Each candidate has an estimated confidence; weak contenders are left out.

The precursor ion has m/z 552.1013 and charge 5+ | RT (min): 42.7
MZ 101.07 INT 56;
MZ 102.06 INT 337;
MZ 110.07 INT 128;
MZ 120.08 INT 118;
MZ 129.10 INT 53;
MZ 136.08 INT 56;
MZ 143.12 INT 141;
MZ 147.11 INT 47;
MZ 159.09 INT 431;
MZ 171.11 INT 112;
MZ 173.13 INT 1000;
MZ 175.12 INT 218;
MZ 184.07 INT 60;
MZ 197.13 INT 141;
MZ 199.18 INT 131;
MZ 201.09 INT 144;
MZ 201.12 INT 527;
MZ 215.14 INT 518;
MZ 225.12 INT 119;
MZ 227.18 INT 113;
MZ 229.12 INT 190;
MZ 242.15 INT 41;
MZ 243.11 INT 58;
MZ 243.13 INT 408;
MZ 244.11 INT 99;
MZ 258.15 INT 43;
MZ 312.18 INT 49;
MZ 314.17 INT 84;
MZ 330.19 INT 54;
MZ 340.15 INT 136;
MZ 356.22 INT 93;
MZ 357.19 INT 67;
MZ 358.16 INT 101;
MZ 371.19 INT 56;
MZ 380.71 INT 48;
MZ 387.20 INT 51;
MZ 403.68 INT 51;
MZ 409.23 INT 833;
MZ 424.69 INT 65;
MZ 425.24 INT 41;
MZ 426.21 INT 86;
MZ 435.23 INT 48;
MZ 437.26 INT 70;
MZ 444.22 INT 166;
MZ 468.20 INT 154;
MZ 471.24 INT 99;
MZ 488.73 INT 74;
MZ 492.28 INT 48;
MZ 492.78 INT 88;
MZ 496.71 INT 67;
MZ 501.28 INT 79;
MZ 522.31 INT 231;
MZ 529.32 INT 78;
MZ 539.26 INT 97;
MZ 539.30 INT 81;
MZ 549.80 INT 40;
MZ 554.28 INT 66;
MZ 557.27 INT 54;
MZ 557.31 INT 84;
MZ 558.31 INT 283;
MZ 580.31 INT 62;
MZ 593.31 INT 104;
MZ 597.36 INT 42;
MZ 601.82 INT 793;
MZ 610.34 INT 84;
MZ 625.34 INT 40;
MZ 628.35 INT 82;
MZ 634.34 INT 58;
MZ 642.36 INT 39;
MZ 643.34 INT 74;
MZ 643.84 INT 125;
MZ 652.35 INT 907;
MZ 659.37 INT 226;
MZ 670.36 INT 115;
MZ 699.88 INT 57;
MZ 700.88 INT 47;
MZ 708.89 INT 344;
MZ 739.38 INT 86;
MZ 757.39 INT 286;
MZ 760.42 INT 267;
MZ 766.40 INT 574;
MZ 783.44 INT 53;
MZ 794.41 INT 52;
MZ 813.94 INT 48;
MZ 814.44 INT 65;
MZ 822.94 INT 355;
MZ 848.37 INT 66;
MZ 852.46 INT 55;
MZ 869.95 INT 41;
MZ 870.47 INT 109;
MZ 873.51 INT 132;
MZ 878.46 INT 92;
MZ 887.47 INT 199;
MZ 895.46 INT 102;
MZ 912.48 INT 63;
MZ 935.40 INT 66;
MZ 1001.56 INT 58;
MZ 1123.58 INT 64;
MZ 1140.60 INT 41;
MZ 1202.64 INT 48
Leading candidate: SLWGLAELLELDLTSNQLTHLPHR (0.99)
Intensity explained: 87%
Backbone bonds with an ion: 22 of 23
Protein match: Insulin-like growth factor-binding protein complex acid labile subunit (IGFALS, P35858)
Position in protein: 429-452
Protein's organism: Homo sapiens
Neutral mass: 2755.470 Da
Stretches of unproven order: S1-L2
Fragment matches: y1 = 175.12, y2 = 312.18, y3 = 409.23, y4 = 522.31, y5 = 659.37, y5++ = 330.19, y6 = 760.42, y6++ = 380.71, y7 = 873.51, y7++ = 437.26, y8 = 1001.56, y8++ = 501.28, y9++ = 558.31, y10 = 1202.64, y10++ = 601.82, y11++ = 652.35, y11+++ = 435.23, y12++ = 708.89, y13++ = 766.40, y14++ = 822.94, y15++ = 887.47, b2 = 201.12, b3 = 387.20, b4 = 444.22, b5 = 557.31, b6 = 628.35, b7 = 757.39, b8 = 870.47, y8-H2O++ = 492.28, y8-NH3++ = 492.78, y9-NH3++ = 549.80, y10-NH3++ = 593.31, y11-H2O++ = 643.34, y11-NH3++ = 643.84, y12-H2O++ = 699.88, y14-H2O++ = 813.94, y14-NH3++ = 814.44, y15-H2O++ = 878.46, b4-H2O = 426.21, b5-H2O = 539.30, b6-H2O = 610.34, b7-H2O = 739.38, b8-H2O = 852.46, a2 = 173.13, a5 = 529.32, GL-CO internal = 143.12, GL internal = 171.11, LT-H2O internal = 197.13, LL-CO internal = 199.18, AE internal = 201.09, LT internal = 215.14, EL-H2O internal = 225.12, LL internal = 227.18, LD internal = 229.12, QL internal = 242.15, NQ internal = 243.11, EL internal = 243.13, WG internal = 244.11, LAE internal = 314.17, ELD-H2O internal = 340.15, ELL internal = 356.22, LWG internal = 357.19, ELD internal = 358.16, GLAE internal = 371.19, LELD internal = 471.24, immonium Q = 101.07, immonium E = 102.06, immonium H = 110.07, immonium W = 159.09

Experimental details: The sample was obtained from Homo sapiens. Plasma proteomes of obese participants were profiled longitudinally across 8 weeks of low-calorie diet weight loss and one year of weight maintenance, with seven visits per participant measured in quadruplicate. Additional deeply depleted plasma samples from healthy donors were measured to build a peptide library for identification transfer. Fragmented using HCD.